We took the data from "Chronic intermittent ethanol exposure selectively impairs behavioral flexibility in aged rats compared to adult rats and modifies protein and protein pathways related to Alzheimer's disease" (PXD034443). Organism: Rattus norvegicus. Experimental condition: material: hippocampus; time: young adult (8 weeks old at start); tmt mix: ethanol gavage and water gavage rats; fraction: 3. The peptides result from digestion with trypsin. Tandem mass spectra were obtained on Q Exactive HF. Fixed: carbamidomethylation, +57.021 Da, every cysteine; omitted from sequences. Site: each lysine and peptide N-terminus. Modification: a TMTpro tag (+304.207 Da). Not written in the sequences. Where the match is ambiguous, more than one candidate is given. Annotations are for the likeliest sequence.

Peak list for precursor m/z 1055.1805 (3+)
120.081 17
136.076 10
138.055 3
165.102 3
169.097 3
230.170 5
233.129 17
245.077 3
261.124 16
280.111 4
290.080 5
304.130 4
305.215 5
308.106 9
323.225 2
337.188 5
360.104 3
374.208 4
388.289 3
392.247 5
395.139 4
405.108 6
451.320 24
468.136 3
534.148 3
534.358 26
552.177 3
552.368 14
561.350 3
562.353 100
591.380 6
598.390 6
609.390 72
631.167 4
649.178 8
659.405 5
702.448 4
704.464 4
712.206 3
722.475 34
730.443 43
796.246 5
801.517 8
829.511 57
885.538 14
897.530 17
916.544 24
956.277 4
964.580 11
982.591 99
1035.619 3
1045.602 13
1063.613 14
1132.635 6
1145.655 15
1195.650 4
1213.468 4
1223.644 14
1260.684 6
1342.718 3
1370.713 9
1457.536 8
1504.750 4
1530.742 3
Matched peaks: imm(F) = 120.081, imm(Y) = 136.076, internal-PA = 169.097, internal-YP-CO = 233.129, internal-ED = 245.077, internal-YP = 261.124, internal-FC-CO = 280.111, internal-CE = 290.080, tag ion = 305.215, internal-FC = 308.106, internal-DED = 360.104, internal-PYL = 374.208, b1 = 392.247, internal-SFC = 395.139, internal-CED = 405.108, y1 = 451.320, internal-CFC = 468.136, internal-CEDE = 534.148, a3 = 534.358, internal-FCED = 552.177, y2 = 552.368, b3 = 562.353, y3-H2O = 591.380, y3 = 609.390, b4 = 659.405, a5 = 702.448, y4-H2O = 704.464, y4 = 722.475, b5 = 730.443, a6 = 801.517, b6 = 829.511, y5 = 885.538, b7 = 916.544, y6-H2O = 964.580, y6 = 982.591, a8 = 1035.619, b8-H2O = 1045.602, b8 = 1063.613, y7 = 1145.655, a9 = 1195.650, b9 = 1223.644, y8 = 1260.684, a10 = 1342.718, b10 = 1370.713, y10 = 1504.750, b11 = 1530.742
Proposed sequence: SGIPAVSFCFCEDEDYPYLGTK 99%
Mods: only the fixed ones
Share of listed intensity explained: 89%
Cleavages seen: 19 of 21
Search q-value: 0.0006
Species: Rattus norvegicus
Precursor neutral mass: 3162.520 Da
Cleavage: one end was not made by the enzyme
Order not shown by the fragments: G2-I3, D13-E14